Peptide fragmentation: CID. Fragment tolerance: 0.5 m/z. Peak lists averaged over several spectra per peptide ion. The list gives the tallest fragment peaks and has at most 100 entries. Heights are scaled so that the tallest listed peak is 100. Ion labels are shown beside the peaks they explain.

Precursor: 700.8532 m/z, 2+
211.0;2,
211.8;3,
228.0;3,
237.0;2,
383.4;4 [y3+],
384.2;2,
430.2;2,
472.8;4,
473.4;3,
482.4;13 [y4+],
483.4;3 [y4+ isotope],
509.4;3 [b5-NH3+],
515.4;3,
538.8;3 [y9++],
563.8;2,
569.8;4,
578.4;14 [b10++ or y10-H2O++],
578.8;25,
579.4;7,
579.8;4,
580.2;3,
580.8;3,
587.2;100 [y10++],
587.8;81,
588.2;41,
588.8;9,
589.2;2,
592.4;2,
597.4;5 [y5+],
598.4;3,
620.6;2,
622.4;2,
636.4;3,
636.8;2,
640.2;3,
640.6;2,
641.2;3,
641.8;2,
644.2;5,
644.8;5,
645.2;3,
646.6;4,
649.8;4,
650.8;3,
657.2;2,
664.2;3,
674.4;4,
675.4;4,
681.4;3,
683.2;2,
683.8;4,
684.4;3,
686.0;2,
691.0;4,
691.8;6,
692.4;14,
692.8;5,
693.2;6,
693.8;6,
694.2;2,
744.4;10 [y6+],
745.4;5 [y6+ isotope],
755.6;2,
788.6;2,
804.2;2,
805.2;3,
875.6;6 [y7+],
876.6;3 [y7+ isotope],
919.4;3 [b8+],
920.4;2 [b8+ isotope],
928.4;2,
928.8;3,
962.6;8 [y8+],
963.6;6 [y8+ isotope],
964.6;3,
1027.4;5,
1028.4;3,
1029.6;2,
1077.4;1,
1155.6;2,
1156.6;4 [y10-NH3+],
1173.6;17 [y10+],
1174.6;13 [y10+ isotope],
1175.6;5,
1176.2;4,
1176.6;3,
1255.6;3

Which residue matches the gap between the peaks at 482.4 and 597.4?
The separation is 115.0, consistent with aspartate (D) at residue mass 115.0.

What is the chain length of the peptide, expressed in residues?
12 residues in total.

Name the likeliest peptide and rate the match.
INPNSMFDVHVK, very high

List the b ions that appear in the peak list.
b8.